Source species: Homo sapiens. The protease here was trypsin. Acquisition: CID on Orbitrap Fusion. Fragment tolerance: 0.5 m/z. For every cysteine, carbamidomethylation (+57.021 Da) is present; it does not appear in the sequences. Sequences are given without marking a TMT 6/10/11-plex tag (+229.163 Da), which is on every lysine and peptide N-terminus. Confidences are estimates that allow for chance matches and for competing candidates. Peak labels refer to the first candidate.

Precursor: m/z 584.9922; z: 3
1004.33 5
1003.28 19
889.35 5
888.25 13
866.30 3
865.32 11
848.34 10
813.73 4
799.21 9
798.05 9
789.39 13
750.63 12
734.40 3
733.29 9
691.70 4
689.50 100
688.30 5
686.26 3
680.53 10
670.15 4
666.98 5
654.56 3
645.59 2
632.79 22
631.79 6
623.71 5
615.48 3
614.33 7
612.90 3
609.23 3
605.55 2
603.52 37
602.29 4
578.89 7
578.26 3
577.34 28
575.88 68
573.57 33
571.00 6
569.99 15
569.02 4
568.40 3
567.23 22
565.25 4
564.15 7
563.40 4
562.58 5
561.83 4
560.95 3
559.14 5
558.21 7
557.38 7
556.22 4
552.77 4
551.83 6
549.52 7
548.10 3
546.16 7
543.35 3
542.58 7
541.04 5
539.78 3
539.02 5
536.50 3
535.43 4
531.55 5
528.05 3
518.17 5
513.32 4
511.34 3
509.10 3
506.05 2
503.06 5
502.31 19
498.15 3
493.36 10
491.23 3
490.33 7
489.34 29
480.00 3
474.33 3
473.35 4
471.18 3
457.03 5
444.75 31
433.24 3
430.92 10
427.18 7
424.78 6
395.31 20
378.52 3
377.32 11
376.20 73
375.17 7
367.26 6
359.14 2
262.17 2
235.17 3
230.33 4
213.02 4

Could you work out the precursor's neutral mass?
1751.955 Da [(m/z − 1.00728) × 3].

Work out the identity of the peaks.
376.20 (y1) | 377.32 (y1 isotope) | 395.31 (b5^2) | 444.75 (b6^2) | 489.34 (y2) | 490.33 (y2 isotope) | 493.36 (b7-H2O^2) | 502.31 (b7^2) | 575.88 (b8^2) | 577.34 (b3) | 578.26 (b3 isotope) | 603.52 (y3) | 632.79 (b9^2) | 680.53 (b10-H2O^2) | 689.50 (b10^2) | 733.29 (y4-NH3) | 734.40 (y4-NH3 isotope) | 750.63 (y4) | 789.39 (b5) | 865.32 (y5) | 866.30 (y5 isotope) | 888.25 (b6) | 889.35 (b6 isotope) | 1003.28 (b7) | 1004.33 (b7 isotope)

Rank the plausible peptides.
ISM[+15.9949]PDVDFNLK
Confidence: firm, 99%

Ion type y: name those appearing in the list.
y1, y2, y3, y4 and y5.

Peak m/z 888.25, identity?
That peak, m/z 888.25, is b6: the first 6 residues (ISMPDV), charge 1+.

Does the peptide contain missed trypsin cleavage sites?
None.